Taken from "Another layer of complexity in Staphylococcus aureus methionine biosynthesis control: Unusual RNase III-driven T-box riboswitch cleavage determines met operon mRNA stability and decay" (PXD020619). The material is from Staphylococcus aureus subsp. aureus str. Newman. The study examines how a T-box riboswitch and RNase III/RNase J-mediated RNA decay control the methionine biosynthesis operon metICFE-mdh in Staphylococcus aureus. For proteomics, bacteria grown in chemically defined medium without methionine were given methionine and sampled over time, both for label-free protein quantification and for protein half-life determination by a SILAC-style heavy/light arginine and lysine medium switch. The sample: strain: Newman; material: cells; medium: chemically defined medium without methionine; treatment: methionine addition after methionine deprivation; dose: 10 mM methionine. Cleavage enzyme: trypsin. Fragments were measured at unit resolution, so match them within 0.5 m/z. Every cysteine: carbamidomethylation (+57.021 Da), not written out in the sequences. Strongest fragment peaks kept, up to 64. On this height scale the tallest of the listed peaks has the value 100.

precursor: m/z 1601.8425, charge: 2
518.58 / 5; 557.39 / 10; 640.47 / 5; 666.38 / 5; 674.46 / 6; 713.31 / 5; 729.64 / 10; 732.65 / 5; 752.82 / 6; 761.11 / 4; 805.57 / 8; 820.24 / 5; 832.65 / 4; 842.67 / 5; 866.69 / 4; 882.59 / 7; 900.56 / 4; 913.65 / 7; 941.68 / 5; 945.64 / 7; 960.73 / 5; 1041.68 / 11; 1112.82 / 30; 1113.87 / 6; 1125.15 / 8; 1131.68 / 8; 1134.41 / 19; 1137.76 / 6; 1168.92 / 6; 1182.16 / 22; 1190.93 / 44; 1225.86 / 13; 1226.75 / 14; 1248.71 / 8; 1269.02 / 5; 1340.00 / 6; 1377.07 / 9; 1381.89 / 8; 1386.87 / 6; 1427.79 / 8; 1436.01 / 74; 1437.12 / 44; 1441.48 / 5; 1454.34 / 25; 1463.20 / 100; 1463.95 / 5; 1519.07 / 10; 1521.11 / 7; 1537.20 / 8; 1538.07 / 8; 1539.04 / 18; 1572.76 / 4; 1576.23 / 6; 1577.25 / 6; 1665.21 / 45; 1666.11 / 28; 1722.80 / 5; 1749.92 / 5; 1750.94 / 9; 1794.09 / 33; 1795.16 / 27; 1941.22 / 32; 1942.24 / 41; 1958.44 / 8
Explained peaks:
729.64,y7+
842.67,y8+
913.65,y9+
1041.68,y10+
1112.82,y11+
1225.86,y12+
1436.01,y14+
1537.20,y15+
1665.21,y17+
1794.09,y18+
1941.22,y19+
1190.93,y23++
1377.07,y26++
1463.20,y28++
1539.04,b13+
1519.07,y15-H2O+
1576.23,y16-H2O+
805.57,b7-H2O+
1749.92,b16-H2O+
1750.94,b16-NH3+
1381.89,a12+
1134.41,y22++ or b10+
1113.87,y11+ isotope
1437.12,y14+ isotope
1538.07,y15+ isotope
1577.25,y16-H2O+ isotope
1666.11,y17+ isotope
1795.16,y18+ isotope
1942.24,y19+ isotope
Rank 1: YDATWADLPTKFEAGTPLIAQAIGLAEAIR
Confidence: 99%
PTMs: none; Calculated monoisotopic mass: 3201.6710 Da; Matched intensity: 73%; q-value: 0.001; Organism: Staphylococcus aureus